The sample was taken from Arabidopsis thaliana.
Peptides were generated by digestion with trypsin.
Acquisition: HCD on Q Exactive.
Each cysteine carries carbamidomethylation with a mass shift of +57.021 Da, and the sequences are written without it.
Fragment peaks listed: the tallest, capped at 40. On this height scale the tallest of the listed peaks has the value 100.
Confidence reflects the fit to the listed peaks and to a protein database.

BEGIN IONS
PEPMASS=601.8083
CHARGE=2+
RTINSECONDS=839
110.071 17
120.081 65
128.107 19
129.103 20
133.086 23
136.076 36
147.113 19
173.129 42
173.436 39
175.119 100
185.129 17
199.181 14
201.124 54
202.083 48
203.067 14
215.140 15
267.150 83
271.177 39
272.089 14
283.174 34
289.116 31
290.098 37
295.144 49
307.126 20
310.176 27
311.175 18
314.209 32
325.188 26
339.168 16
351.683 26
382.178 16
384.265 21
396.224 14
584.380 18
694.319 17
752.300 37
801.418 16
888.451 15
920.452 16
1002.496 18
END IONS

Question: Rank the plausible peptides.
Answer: VTNSYQSIYK
Estimated probability: 99%

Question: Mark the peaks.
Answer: 201.124 is b2, 173.129 is a2, 136.076 is imm(Y), 310.176 is y2, 129.103 is y1-H2O, 147.113 is y1, 1002.496 is y8, 801.418 is y6, 888.451 is y7

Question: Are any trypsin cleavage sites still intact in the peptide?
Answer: Missed cleavages: none.

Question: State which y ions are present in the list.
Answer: y1, y2, y6, y7 and y8.

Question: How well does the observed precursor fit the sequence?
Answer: The mass error is +3.4 ppm, as the calculated m/z is 601.8062.